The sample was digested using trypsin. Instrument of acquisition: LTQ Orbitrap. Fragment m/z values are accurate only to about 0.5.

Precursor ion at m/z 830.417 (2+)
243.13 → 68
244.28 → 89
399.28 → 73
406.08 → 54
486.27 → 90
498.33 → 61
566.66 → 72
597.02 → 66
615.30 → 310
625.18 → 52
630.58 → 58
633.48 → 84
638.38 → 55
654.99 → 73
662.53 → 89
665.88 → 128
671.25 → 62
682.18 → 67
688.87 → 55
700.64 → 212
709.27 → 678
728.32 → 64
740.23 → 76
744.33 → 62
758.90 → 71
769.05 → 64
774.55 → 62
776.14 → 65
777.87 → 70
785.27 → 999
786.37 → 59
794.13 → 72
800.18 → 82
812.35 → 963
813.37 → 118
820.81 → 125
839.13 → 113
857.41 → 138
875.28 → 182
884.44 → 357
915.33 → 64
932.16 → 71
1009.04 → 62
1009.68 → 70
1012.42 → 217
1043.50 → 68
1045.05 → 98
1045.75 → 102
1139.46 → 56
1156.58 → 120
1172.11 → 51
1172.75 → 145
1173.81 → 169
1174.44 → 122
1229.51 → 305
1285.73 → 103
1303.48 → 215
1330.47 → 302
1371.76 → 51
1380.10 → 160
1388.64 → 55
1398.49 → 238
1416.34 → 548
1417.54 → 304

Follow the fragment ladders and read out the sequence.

The uncharged mass of the precursor at m/z 830.417 (2+) is 1658.819 Da.

y ladder as read from the C-terminus, with water plus a proton (19.018) as the base:
y2 244.28: +225.26 = a gap consistent with K/Q + P
y4 486.27: +241.99 = a gap consistent with E + L/I, or K/Q + N
y5 615.30: +129.03 = E
y6 728.32: +113.02 = L/I
y7 785.27: +56.95 = G
y8 884.44: +99.17 = V
y9 1012.42: +127.98 = K/Q
y10 1172.75: +160.33 = C(+57.02)
y11 1229.51: +56.76 = G
y12 1330.47: +100.96 = T
The last y ion falls 329.36 short of MH+, which corresponds to a gap that this step does not resolve

b-ion ladder, read starting at the N-terminus, from a single proton (1.007):
b2 243.13: +242.12 = a gap consistent with E + L/I, or K/Q + N
b? 776.14: +533.01 = a gap that this step does not resolve
b? 875.28: +99.14 = V
b? 932.16: +56.88 = G
b? 1174.44: +242.28 = a gap consistent with E + L/I, or K/Q + N
b? 1303.48: +129.04 = E
b? 1416.34: +112.86 = L/I
Delta mass, final b ion to full peptide (MH+ minus water): 225.48 = a gap consistent with K/Q + P

The complement of y 1330.47 lies 87.23 from b 243.13: S

From these steps alone: <242.12>STGC[Carbamidomethyl](K/Q)VGLEEL<225.26>. Any L could be I.

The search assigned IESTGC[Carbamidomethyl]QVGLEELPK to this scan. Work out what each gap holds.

Gap 242.12 -> IE (242.127)
Gap 225.26 -> PK (225.148)
Calculated mass 1658.819 Da; observed 1658.819 Da.

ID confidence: 99%
Ions assigned:
243.13	b2
244.28	y2
486.27	y4
615.30	y5
665.88	y12 2+
709.27	y13 2+
728.32	y6
776.14	b7
785.27	y7
786.37	y7 13C
857.41	b8-H2O
875.28	b8
884.44	y8
915.33	b9-NH3
932.16	b9
1012.42	y9
1156.58	b11-H2O
1172.75	y10
1174.44	b11
1229.51	y11
1303.48	b12
1330.47	y12
1388.64	a13
1398.49	b13-H2O
1416.34	b13